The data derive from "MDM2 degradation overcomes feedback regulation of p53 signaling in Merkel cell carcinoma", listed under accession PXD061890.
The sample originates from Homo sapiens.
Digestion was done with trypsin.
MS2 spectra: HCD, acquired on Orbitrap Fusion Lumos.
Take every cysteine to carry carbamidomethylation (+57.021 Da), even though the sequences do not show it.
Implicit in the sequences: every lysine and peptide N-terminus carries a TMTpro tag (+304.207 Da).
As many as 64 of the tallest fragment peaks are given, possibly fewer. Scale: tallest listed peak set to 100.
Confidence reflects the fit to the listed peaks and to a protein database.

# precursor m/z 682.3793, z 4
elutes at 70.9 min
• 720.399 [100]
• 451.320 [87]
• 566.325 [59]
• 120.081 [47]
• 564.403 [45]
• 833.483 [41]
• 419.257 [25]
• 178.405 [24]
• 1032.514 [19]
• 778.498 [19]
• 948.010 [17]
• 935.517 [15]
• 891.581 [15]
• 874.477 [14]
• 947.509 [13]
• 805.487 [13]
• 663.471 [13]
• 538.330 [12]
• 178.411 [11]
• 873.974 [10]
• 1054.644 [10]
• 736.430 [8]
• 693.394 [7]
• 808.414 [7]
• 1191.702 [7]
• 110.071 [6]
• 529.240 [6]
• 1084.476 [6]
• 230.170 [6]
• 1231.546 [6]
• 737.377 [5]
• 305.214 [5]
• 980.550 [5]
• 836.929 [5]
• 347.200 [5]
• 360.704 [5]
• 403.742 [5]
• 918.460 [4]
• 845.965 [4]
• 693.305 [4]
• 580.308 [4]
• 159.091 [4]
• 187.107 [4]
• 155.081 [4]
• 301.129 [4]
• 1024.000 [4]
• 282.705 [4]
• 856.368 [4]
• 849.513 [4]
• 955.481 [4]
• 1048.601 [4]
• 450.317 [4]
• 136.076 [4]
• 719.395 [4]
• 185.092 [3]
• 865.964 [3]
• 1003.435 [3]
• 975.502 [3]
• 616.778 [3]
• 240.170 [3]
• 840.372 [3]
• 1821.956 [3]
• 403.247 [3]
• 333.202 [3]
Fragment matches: 720.399 -> b4 | 451.320 -> y1 | 566.325 -> b2 | 120.081 -> F immonium | 564.403 -> y2 | 833.483 -> b5 | 419.257 -> b1 | 1032.514 -> b15^2+ | 778.498 -> y4 | 948.010 -> y13^2+ iso1 | 891.581 -> y5 | 874.477 -> y12^2+ iso1 | 947.509 -> y13^2+ | 805.487 -> a5 | 663.471 -> y3 | 538.330 -> a2 | 873.974 -> y12^2+ | 1054.644 -> y6 | 1191.702 -> y7 | 110.071 -> H immonium | 529.240 -> int. HYLD | 305.214 -> tag ion | 980.550 -> b6 | 836.929 -> b12^2+ | 918.460 -> b13^2+ | 155.081 -> int. PG | 301.129 -> int. HY | 1024.000 -> b15-17^2+ | 282.705 -> y2^2+ | 136.076 -> Y immonium
Call: NFPGIFGNQQQHYLDVIK - 99%
Mods: only the fixed ones
Formula: C114[13C]14H194N28[15N]4O33
Theoretical neutral mass: 2725.4837 Da
Precursor error: +1.6 ppm
Backbone bonds with an ion: 12 of 17
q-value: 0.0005
Source protein: Importin-5 (IPO5, O00410)
Location: 157-174
Organism: Homo sapiens
Specificity: one end was not made by the enzyme